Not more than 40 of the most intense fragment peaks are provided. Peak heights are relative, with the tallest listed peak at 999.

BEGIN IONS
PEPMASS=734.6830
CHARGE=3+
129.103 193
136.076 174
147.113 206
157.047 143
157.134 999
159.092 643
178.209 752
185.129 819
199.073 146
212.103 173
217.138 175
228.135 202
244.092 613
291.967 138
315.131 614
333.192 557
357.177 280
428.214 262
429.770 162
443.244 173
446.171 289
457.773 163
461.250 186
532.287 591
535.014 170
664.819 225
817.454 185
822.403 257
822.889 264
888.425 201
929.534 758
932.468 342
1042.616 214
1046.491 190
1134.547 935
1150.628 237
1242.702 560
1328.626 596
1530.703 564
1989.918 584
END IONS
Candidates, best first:
- IADQMIAMGHSDN(deam)ATIAQWK - very high
Modifications: deamidation on N13 | Theoretical neutral mass: 2201.0245 Da | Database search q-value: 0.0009 | Precursor neutral mass: 2201.027 Da | Residues whose order the peaks leave open: I1-A2, D3-Q4, A7-M8, G9-H10, S11-N13, A14-I16
Explained peaks:
y1 +K	147.11
y2 +W	333.19
y3 +Q	461.25
y4 +A	532.29
y7 +ATI	817.45
y10 +SDN(deam)	1134.55
y12 +GH	1328.63
y12++	664.82
y14 +AM	1530.70
y15++ +I	822.40
b2 +IA	185.13
b4 +DQ	428.21
y1-H2O	129.10
a2	157.13
internal-DQ	244.09
internal-ADQ	315.13
internal-ADQM	446.17
imm. W	159.09

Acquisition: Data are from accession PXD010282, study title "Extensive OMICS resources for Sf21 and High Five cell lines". Species listed for the study: Spodoptera frugiperda and Trichoplusia ni. Recorded for this sample: strain: High Five; material: cells; extract: tryptic peptides, high pH reversed-phase prefractionated; method: MaxQuant Andromeda peak list, HCD FTMS. Proteins were subjected to digestion with trypsin. Charge deconvolution was applied to those fragments whose charge was readable.